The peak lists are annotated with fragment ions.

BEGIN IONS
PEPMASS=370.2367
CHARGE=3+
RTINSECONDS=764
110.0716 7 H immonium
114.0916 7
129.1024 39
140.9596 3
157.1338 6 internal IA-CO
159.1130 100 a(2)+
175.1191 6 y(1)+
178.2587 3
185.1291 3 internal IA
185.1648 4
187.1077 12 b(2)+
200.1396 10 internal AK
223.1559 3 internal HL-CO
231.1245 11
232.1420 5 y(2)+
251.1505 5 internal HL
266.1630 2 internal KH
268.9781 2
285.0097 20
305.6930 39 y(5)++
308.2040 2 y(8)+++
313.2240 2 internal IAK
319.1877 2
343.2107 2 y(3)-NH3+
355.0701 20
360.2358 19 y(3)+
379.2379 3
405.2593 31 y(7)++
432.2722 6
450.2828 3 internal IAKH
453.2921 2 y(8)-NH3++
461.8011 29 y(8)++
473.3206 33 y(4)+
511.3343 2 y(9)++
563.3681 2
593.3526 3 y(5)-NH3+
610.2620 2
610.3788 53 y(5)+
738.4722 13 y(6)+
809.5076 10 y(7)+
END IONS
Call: SVIAKHLKGR
Probability: 0.99
Intensity explained: 76% | Bond coverage: 9 of 9 | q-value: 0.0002 | From protein: Transcriptional activator Myb (MYB, P10242) | Position in protein: 116-125 | Taxon: Homo sapiens

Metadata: This one is from Homo sapiens. Sample conditions: clinical group: acute myeloid leukemia; extract: HLA-bound peptides (immunoprecipitation). Which protease was used? None; the peptides were measured undigested. Fragmentation method: HCD.